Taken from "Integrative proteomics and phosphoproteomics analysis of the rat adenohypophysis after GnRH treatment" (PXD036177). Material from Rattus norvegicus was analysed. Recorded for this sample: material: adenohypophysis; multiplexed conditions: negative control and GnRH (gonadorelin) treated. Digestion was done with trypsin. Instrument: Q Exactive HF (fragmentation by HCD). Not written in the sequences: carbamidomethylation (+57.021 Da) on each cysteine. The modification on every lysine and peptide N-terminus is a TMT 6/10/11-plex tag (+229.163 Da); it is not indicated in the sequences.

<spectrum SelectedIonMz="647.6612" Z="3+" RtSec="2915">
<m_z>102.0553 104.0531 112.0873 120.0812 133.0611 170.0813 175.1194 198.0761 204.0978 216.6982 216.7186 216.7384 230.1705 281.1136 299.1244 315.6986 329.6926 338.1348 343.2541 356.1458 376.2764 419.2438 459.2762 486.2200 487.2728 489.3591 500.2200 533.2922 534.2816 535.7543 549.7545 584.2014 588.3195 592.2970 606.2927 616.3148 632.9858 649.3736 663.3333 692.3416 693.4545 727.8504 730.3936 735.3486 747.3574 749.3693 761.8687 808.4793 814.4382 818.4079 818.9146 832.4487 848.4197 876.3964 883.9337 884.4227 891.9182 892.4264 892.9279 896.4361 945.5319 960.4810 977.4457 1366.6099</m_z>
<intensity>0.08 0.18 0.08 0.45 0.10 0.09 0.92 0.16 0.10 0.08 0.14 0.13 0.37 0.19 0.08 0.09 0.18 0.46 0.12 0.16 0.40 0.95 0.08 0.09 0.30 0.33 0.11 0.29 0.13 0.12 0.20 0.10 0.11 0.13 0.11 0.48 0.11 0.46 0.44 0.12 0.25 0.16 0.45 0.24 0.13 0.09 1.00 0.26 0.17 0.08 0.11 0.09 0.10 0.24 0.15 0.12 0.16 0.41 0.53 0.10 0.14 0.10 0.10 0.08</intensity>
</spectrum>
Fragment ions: -
Call: unidentified
Measured neutral mass: 1939.962 Da